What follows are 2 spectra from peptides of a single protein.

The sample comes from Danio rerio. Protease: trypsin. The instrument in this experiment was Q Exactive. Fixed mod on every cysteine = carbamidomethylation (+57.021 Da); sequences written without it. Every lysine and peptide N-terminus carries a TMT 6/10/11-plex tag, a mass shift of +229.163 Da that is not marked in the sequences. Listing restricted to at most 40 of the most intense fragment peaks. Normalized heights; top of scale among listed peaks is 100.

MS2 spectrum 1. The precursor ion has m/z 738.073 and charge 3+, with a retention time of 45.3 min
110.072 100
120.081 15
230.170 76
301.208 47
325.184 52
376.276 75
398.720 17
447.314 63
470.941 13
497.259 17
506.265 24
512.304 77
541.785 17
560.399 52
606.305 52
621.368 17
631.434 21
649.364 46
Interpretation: APGGHFTNAEIEQALAK (0.99)
Fragment assignments:
imm(H)	110.072
b4+	512.304
whole tag	230.170
y1+	376.276
y2+	447.314
b5++	325.184
b10++	606.305
y3+	560.399
b1+	301.208
b5+	649.364
b8++	506.265
y4+	631.434
b9++	541.785
a5+	621.368
b6++	398.720
b8-H2O++	497.259
imm(F)	120.081

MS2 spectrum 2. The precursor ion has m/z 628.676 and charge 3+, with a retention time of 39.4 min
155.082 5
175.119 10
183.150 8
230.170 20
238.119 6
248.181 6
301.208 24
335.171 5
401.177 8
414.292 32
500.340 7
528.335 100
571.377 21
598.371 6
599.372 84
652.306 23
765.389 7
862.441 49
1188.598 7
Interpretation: ALNAPPGTAPISFNER (0.99)
Fragment assignments:
b3+	528.335
b4+	599.372
y7+	862.441
b2+	414.292
b1+	301.208
y5+	652.306
a4+	571.377
whole tag	230.170
y1+	175.119
y3-NH3+	401.177
y11+	1188.598
y6+	765.389
a3+	500.340
int. PG	155.082

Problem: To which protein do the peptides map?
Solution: Alanine--glyoxylate aminotransferase (agxtb, Q6PHK4).

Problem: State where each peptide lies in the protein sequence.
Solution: APGGHFTNAEIEQALAK (159-175), ALNAPPGTAPISFNER (240-255).

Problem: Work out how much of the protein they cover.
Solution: 8%, that is 33 of 423 residues.